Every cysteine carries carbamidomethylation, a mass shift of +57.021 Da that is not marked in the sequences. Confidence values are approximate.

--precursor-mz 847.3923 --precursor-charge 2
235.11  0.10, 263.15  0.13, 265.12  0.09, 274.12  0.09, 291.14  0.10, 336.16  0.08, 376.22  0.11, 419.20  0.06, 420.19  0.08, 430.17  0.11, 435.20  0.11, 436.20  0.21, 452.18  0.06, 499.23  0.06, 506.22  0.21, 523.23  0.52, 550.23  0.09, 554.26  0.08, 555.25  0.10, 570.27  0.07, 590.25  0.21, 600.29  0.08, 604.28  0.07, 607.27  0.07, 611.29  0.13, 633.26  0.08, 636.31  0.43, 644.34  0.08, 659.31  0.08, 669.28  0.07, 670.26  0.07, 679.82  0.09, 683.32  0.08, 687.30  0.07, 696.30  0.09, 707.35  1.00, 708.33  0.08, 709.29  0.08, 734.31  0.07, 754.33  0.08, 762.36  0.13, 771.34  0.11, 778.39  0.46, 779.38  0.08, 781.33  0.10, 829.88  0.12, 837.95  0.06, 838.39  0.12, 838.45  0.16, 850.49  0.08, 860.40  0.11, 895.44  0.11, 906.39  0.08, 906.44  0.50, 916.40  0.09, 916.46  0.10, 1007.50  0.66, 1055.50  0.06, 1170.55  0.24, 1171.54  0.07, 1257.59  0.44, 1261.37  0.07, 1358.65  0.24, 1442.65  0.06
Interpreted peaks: y3 +TCR at 436.20, y4 +S at 523.23, y5 +L at 636.31, y6 +A at 707.35, y7 +A at 778.39, y8 +Q at 906.44, y9 +T at 1007.50, y10 +Y at 1170.55, y11 +S at 1257.59, y12 +T at 1358.65, y12 2+ at 679.82, b3 +AYT at 336.16, b6 +TSY at 687.30, b8 +TQ at 916.40, b11 +AAL at 1171.54, y13-NH3 at 1442.65, b4-H2O at 419.20, b5-H2O at 506.22, b6-H2O at 669.28, a6 at 659.31, precursor-H2O 2+ at 838.39, int. YT at 265.12
Best hit: AYTTSYTQAALSTCR, 99%
Modifications: only the fixed ones
Molecular formula: C71H112N20O26S
Calculated monoisotopic mass: 1692.7777 Da
Precursor mass error: -4.5 ppm
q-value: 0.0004
Organism: Chlamydomonas reinhardtii
Measured neutral mass: 1692.770 Da
Residues the ladder does not order: A1-T3, T13-R15

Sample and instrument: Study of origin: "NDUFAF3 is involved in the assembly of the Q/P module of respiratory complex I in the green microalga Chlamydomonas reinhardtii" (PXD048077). Source organism: Chlamydomonas reinhardtii. Conditions of this sample: material: purified mitochondria; extract: immunoprecipitation eluate. The proteins underwent trypsin digestion. Spectra from Q Exactive.